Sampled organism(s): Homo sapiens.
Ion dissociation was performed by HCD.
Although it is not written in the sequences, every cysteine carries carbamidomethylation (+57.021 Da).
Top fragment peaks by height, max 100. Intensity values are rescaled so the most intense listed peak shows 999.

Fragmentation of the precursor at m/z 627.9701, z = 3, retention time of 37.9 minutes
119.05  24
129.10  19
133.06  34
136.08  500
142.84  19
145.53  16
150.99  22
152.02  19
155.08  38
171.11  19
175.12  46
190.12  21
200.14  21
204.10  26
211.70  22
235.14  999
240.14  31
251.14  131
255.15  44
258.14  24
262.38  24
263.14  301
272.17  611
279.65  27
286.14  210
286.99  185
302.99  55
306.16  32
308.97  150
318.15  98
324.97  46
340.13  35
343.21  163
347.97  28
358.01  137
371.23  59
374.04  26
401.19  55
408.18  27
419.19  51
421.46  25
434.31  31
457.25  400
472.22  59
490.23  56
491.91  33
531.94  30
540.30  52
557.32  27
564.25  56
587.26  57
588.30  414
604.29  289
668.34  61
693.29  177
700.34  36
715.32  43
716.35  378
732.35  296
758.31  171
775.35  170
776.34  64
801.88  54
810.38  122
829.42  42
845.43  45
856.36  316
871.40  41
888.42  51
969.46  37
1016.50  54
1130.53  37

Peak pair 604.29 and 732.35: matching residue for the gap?
For a gap of 128.06, the match is glutamine (Q), with residue mass 128.06.

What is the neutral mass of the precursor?
In daltons, 1880.888, from (m/z − 1.00728) × 3.

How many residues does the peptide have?
17 amino acid residues.

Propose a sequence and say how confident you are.
YVPGYTANGNIQM(ox)NAPR
Estimated confidence: very high, 99%
Also possible: none close

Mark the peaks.
y1 (175.12), y2 (272.17), y3 (343.21), y4 (457.25), y5 (604.29), y6 (732.35), y7 (845.43), y9 (1016.50), y10 (1130.53), y15++ (810.38), b2 (263.14), y2-NH3 (255.15), y5-NH3 (587.26), y6-CH4SO (668.34), y6-NH3 (715.32), y15-NH3++ (801.88), a2 (235.14), internal PG (155.08), internal PGY (318.15), internal PGYT (419.19), internal PGYTA (490.23), imm(Y) (136.08)

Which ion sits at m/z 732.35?
The peak at m/z 732.35 is y6: the last 6 residues (QMNAPR), charge 1+.

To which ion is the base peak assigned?
mz=235.14; ion=a2; description=the first 2 residues (YV), charge 1+, minus CO